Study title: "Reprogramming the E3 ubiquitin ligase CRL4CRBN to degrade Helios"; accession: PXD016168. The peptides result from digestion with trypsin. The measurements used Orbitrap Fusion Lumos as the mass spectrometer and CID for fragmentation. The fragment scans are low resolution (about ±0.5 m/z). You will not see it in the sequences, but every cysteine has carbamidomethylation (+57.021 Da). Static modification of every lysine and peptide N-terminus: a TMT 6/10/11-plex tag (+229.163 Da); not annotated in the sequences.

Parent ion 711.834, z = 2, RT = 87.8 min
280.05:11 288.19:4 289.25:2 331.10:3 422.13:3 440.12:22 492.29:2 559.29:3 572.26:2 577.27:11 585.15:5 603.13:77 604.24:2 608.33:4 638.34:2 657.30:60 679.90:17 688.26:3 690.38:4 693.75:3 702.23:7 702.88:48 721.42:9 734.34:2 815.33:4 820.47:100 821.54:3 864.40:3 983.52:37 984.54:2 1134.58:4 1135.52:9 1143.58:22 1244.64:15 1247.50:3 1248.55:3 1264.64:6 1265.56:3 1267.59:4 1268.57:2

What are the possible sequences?
TGGYLVYCTC - 99%

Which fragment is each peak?
280.05 = y2 | 440.12 = y3 | 603.13 = y4 | 702.23 = y5 | 815.33 = y6 | 331.10 = b1 | 608.33 = b4 | 721.42 = b5 | 820.47 = b6 | 983.52 = b7 | 1143.58 = b8 | 1244.64 = b9 | 422.13 = y3-H2O | 585.15 = y4-H2O | 702.88 = parent-H2O++ | 604.24 = y4 isotope | 821.54 = b6 isotope | 984.54 = b7 isotope